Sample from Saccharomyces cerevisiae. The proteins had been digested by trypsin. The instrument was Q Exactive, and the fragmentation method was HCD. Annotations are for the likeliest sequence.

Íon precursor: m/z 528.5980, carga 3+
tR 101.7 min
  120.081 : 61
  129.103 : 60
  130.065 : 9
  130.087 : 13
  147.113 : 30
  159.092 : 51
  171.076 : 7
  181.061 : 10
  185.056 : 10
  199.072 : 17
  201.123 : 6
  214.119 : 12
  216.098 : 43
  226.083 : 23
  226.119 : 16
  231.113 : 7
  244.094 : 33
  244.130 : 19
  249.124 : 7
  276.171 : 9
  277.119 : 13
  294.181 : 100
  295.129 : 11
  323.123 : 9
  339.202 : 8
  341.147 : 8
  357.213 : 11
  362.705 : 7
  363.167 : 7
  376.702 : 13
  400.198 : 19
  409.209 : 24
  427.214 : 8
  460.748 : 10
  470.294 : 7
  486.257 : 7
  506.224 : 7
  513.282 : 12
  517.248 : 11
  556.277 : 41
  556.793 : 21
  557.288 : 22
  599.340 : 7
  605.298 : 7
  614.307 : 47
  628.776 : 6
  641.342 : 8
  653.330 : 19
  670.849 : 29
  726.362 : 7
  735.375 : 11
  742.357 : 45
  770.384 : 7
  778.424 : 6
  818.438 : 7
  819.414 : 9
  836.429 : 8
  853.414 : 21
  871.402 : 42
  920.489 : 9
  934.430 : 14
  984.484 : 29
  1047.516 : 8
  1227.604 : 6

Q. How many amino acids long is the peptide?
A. Its length is 12 residues.

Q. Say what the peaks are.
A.
- 147.11: y1+ +K
- 294.18: y2+ +F
- 409.21: y3+ +D
- 556.28: y4+ +F
- 742.36: y5+ +W
- 871.40: y6+ +E
- 984.48: y7+ +I
- 556.79: y8++ +K
- 1227.60: y9+ +D
- 614.31: y9++
- 670.85: y10++ +I
- 735.38: y11++ +E
- 244.09: b2+ +NE
- 129.10: y1-H2O+
- 130.09: y1-NH3+
- 276.17: y2-H2O+
- 363.17: y5-NH3++
- 605.30: y9-H2O++
- 726.36: y11-H2O++
- 226.08: b2-H2O+
- 216.10: a2+
- 244.13: internal DK
- 357.21: internal IDK
- 470.29: internal IDKI
- 486.26: internal EIDK
- 120.08: imm. F
- 159.09: imm. W

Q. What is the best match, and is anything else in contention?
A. NEIDKIEWFDFK (prob. 0.99)

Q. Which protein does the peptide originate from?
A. m7GpppN-mRNA hydrolase (DCP2, P53550), residues 197 to 208.

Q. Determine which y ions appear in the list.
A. y1, y2, y3, y4, y5, y6, y7, y8, y9, y10 and y11.

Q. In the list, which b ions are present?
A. b2.

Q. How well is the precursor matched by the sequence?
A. The calculated m/z is 528.5962, so the error is +3.4 ppm.